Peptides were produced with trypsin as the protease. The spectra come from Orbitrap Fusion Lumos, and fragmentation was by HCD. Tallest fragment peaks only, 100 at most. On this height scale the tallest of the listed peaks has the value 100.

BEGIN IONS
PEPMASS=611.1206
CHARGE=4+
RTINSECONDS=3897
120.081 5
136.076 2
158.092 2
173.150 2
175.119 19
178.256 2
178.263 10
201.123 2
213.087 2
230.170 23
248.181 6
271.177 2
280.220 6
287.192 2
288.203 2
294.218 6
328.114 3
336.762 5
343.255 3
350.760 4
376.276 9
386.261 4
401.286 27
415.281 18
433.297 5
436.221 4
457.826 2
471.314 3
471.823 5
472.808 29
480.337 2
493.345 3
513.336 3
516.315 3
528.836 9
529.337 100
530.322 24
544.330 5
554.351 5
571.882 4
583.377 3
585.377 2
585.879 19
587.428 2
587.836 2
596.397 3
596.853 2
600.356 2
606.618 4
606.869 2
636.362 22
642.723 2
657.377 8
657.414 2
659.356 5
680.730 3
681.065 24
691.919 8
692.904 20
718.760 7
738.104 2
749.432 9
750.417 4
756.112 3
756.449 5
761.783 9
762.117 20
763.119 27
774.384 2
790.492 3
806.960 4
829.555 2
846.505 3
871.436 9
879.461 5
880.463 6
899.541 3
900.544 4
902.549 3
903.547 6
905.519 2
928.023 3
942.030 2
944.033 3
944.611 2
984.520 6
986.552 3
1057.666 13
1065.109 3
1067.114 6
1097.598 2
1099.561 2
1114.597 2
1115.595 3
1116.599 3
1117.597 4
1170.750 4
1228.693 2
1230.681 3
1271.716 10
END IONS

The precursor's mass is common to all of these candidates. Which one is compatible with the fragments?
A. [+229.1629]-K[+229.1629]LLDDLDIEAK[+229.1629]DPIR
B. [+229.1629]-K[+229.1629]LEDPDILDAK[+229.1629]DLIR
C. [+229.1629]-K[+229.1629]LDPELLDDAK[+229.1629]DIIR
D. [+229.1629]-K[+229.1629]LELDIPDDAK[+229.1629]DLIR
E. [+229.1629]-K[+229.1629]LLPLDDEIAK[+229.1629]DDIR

Selected: D, [+229.1629]-K[+229.1629]LELDIPDDAK[+229.1629]DLIR. Looking at matched b and y ions, we get 8 for A, 20 for B, 18 for C, 30 for D and 10 for E.

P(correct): 0.99
Explained peaks: 158.092 y1-NH3, 175.119 y1, 213.087 internal-PD, 230.170 whole tag, 271.177 y2-NH3, 288.203 y2, 294.218 b1 2+, 328.114 internal-PDD, 350.760 b2 2+, 401.286 y3, 415.281 b3 2+, 471.823 b4 2+, 472.808 y6 2+, 516.315 y4, 529.337 b5 2+, 530.322 y7 2+, 544.330 internal-DAK[+229.1629], 585.879 b6 2+, 587.428 b1, 587.836 y8 2+, 606.618 precursor-H2O 4+, 606.869 precursor-NH3 4+, 636.362 y9 2+, 642.723 b11 3+, 657.414 internal-AK[+229.1629]DL, 659.356 internal-DDAK[+229.1629], 681.065 b12 3+, 691.919 b8 2+, 692.904 y10 2+, 718.760 b13 3+, 749.432 b9 2+, 750.417 y11 2+, 756.449 b14 3+, 806.960 y12 2+, 829.555 b3, 871.436 internal-PDDAK[+229.1629]D, 928.023 y14 2+, 944.611 y6, 1057.666 b5, 1170.750 b6, 1271.716 y9